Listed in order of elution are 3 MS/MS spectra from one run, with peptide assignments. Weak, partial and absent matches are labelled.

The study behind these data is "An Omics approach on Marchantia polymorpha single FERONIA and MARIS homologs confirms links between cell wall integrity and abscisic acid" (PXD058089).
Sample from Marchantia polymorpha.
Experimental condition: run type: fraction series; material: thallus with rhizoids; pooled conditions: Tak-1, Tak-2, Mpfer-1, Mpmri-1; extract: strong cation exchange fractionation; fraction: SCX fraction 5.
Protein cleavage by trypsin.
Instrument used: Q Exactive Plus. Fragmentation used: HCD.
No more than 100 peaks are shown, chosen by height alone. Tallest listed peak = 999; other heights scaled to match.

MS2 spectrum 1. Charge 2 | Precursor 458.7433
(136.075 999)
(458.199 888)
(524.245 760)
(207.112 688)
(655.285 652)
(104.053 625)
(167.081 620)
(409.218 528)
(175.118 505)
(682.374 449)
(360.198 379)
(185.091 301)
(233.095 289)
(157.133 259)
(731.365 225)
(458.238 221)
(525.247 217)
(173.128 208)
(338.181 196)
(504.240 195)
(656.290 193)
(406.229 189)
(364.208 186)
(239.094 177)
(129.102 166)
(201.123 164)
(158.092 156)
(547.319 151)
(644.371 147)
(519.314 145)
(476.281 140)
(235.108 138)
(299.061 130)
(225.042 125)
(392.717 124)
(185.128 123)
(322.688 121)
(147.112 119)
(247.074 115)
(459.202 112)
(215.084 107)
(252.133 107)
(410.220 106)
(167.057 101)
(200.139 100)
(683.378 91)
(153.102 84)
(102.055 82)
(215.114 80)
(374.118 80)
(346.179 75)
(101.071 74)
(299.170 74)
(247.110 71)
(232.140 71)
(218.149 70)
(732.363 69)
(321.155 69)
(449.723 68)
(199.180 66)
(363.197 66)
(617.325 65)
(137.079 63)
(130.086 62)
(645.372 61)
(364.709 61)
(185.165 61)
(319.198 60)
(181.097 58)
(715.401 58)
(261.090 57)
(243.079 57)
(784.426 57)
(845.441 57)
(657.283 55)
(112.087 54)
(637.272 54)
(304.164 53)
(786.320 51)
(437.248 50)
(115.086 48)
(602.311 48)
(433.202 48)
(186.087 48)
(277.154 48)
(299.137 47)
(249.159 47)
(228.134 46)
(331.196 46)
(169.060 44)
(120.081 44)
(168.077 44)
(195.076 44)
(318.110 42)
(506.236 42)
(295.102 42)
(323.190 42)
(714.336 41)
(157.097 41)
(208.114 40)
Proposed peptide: AYYLSTAK - 99%
Chemical formula: C43H65N9O13; Calculated mass: 915.4702 Da; Explained intensity: 23%; Protein: S1 motif domain-containing protein (AXG93_4685s1050, A0A176WMU3); Position in protein: 143-150; Order taken from the database: none
Peak identities:
y1-H2O 129.102
y1-NH3 130.086
Y immonium 136.075
Y immonium isotope 137.079
y1 147.112
y2-H2O 200.139
y2-NH3 201.123
a2 207.112
a2 isotope 208.114
y2 218.149
b2 235.108
y3 319.198
y4 406.229
y5 519.314
y6 682.374
y6 isotope 683.378
y7 845.441

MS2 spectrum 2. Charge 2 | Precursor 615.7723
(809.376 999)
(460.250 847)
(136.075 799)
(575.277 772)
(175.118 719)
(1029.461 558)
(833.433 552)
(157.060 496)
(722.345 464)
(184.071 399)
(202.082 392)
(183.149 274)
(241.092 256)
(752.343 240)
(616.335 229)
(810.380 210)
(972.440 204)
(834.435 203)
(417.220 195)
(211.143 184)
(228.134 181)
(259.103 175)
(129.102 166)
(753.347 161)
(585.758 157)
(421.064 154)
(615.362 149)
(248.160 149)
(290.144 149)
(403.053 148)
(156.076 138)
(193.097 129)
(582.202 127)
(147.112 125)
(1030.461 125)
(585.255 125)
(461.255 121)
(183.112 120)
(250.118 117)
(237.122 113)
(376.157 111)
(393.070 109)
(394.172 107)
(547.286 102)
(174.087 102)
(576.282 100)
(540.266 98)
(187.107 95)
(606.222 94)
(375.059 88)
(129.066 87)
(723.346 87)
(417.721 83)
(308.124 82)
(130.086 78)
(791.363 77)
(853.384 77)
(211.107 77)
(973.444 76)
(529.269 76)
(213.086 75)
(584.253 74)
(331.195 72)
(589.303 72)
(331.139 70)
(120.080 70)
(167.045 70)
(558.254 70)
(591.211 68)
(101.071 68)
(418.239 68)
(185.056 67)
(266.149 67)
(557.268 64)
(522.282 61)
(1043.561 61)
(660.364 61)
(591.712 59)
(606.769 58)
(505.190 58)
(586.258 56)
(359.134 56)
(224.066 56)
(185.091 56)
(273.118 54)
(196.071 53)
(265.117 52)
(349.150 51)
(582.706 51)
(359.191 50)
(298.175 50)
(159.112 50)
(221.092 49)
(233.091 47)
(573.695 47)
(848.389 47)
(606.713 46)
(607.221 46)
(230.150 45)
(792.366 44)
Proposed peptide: no peptide assigned

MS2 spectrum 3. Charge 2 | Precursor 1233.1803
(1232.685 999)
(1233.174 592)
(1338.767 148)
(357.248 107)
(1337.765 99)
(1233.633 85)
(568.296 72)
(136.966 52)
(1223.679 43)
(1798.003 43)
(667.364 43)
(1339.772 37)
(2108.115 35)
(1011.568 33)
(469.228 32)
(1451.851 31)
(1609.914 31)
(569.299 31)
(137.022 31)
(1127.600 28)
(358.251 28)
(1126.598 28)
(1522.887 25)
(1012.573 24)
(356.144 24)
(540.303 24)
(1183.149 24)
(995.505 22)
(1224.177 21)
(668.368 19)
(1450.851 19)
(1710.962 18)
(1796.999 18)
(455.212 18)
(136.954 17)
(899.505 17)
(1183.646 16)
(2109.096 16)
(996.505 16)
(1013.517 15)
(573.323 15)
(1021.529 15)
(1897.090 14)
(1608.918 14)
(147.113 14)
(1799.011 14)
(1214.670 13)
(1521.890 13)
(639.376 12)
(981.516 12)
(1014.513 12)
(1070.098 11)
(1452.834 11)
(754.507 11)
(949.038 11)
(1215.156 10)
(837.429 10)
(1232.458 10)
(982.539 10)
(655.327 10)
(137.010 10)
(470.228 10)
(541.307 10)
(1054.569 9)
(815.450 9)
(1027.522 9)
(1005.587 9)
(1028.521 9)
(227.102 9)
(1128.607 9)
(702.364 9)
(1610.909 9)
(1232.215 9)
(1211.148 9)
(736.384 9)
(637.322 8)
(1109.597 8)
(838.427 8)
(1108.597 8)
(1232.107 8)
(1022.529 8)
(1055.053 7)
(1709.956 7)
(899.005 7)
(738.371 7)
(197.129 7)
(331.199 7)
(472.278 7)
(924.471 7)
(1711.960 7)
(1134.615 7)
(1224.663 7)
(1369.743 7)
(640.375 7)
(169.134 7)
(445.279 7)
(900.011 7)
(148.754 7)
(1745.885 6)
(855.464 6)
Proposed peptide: not identified